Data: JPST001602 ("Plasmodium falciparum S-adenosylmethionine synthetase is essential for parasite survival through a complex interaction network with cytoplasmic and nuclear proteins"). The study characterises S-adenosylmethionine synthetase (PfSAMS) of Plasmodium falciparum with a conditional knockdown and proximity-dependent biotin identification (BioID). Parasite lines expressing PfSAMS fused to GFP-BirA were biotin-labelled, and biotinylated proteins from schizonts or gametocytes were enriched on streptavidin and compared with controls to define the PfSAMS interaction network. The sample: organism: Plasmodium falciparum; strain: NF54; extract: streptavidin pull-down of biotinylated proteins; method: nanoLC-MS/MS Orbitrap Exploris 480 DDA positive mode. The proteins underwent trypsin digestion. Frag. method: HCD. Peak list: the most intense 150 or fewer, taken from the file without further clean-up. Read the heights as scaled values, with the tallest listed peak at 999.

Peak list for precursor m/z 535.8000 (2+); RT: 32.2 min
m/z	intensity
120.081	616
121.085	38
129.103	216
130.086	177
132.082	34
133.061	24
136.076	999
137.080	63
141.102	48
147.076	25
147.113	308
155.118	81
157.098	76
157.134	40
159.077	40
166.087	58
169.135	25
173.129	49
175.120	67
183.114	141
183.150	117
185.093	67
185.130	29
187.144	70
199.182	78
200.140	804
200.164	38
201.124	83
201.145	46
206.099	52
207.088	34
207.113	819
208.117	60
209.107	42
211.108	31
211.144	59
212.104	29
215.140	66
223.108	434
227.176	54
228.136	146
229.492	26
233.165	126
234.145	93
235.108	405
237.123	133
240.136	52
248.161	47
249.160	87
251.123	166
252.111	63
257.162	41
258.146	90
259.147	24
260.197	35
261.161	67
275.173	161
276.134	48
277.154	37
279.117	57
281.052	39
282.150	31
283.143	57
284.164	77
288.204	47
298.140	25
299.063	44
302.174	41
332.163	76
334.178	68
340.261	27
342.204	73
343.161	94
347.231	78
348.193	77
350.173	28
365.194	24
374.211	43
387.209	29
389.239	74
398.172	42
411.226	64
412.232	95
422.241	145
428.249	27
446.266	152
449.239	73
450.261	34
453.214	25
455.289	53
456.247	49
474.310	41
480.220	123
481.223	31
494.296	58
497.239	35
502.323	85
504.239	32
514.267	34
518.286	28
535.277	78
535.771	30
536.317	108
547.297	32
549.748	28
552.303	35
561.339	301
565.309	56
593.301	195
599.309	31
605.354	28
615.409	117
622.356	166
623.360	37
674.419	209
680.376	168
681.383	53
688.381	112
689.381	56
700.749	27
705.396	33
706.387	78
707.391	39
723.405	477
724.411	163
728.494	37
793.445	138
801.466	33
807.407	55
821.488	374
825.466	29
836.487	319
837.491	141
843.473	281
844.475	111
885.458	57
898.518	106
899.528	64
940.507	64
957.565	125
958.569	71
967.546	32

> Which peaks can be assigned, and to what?
immonium F (120.08); immonium F M+1 (121.09); y1-18 (129.10); y1-17 (130.09); immonium Y (136.08); immonium Y M+1 (137.08); y1 (147.11); a2 (207.11); a2 M+1 (208.12); b2 (235.11); y2-18 (257.16); y2-17 (258.15); y2-17 M+1 (259.15); y2 (275.17); ITS internal (302.17); b3 (348.19); y3 (422.24); b4 (449.24); y5 (622.36); y5 M+1 (623.36); y6-18 (705.40); y6 (723.41); y6 M+1 (724.41); y7 (836.49); y7 M+1 (837.49)

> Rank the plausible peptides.
AYITSLFQK (confidence 99%)
Apparently also in the isolation window: SYFISSVIR, charge 2, m/z 536.30; its peaks: y1 (175.12); y2 (288.20); b3 (398.17); y5 (561.34); y6 (674.42); y7 (821.49)